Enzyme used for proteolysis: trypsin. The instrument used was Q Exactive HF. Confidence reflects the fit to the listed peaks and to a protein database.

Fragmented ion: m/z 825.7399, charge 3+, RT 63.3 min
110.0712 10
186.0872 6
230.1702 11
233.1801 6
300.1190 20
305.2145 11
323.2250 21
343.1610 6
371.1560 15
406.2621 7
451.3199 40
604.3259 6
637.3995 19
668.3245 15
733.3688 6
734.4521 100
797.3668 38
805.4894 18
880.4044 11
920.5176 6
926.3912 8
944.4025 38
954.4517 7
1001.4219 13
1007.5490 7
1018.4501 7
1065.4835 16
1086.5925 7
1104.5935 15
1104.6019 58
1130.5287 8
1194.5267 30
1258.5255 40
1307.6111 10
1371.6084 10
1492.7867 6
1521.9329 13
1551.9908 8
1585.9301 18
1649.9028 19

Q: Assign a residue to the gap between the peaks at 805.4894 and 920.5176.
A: The spacing comes out at 115.0282. That corresponds to aspartate (D), residue mass 115.0269.

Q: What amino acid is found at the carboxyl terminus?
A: Lysine, written K.

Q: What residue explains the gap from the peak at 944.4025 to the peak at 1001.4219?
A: The residue matching the gap of 57.0194 is glycine (G), residue mass 57.0215.

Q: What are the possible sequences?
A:
1) (tmtpro)-TM(ox)DEM(ox)GQEIPSDAPWK(tmtpro) (0.99)

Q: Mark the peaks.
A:
mz,ion
734.45,y3
1104.60,y7
451.32,y1
1258.53,b8
797.37,b4
944.40,b5
1194.53,b8-CH4SO
300.12,int(PSD)
637.40,y2
805.49,y4
1065.48,b7-CH4SO
371.16,int(PSDA)
668.32,b3
1001.42,b6
880.40,b5-CH4SO
305.21,tag ion
1371.61,b9
1307.61,b9-CH4SO
926.39,b5-H2O
1007.55,y6
406.26,b1
1086.59,y7-H2O
920.52,y5
186.09,int(GQ)
733.37,b4-CH4SO
604.33,b3-CH4SO